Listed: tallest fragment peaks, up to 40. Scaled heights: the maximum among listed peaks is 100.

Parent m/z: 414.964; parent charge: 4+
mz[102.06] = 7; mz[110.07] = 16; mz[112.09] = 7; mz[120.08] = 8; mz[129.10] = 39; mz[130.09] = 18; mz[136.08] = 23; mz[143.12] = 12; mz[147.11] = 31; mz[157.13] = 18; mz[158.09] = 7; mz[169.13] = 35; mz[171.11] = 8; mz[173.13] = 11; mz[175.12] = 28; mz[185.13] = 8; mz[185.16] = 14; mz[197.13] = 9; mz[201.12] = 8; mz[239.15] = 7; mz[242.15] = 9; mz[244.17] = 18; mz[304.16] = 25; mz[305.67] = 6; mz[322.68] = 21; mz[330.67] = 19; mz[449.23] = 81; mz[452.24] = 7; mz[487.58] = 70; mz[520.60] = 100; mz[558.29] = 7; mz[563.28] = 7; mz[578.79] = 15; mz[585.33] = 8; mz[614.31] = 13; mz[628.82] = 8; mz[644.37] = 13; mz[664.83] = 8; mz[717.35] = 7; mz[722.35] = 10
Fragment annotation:
102.06  imm(E)
112.09  imm(R-NH3)
158.09  y1-NH3
169.13  a2
175.12  y1
197.13  b2
304.16  y2
449.23  y11 3+
487.58  y12 3+
520.60  y13 3+
578.79  y9-NH3 2+
614.31  y10-NH3 2+
664.83  y11-NH3 2+
722.35  y12-NH3 2+
Possible peptides:
  PVDTAAREREVEER (prob. 0.90)
Chemical formula: C67H113N23O26; Matched intensity: 54%; Protein: Eukaryotic translation initiation factor 4B (EIF4B, P23588); Location: 366-379; Protein's organism: Homo sapiens; Order not shown by the fragments: T4-E12

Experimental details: Derived from Homo sapiens. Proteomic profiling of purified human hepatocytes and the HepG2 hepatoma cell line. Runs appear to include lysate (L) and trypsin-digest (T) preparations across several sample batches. Sample details: method: Q Exactive, LC-MS/MS. The peptides result from digestion with trypsin. The method of fragmentation was HCD.